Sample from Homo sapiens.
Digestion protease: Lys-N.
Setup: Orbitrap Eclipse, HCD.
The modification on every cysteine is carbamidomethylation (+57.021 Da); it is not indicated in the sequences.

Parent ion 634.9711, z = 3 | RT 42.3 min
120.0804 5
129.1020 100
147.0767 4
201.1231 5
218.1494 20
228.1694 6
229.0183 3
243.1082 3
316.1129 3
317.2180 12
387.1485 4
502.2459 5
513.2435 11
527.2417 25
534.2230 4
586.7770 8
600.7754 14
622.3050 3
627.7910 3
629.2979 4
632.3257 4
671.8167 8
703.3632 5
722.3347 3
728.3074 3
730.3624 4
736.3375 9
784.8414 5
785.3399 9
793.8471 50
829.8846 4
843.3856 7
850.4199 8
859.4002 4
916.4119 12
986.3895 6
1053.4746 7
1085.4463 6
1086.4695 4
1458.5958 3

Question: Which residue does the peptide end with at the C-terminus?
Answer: Alanine, A.

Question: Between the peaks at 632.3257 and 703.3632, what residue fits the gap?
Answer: gap=71.0375; residue=alanine (A); residue mass=71.0371

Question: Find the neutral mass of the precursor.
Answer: The neutral mass is 1901.891 Da, from (m/z − 1.00728) × 3.

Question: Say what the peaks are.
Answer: {"y2 +KA": 218.1494, "y3 +V": 317.2180, "y6 +AED": 632.3257, "y7 +A": 703.3632, "y8 +F": 850.4199, "b5": 502.2459, "b7 +VE": 730.3624, "b8 +E": 859.4002, "b9 +G": 916.4119, "b10 +H": 1053.4746, "b10++": 527.2417, "b11++ +F": 600.7754, "b13++ +AA": 671.8167, "b14++ +E": 736.3375, "b15++ +D": 793.8471, "b16++ +V": 843.3856, "y2-NH3": 201.1231, "b5-NH3++": 243.1082, "b12-NH3++": 627.7910, "b15-H2O++": 784.8414, "b15-NH3++": 785.3399, "prec-NH3+++": 629.2979, "int(VK)": 228.1694, "int(EEG)": 316.1129, "int(AAED)": 387.1485, "imm. F": 120.0804}

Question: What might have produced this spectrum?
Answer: KGNAMVEEGHFAAEDVKA
Posterior probability: 0.99
Alternative assignments: none in contention

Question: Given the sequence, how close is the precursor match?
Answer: Computed m/z 634.9720, giving -1.4 ppm error.

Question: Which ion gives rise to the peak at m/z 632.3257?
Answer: At m/z 632.3257 the ion is y6, which denotes the last 6 residues (AEDVKA), charge 1+.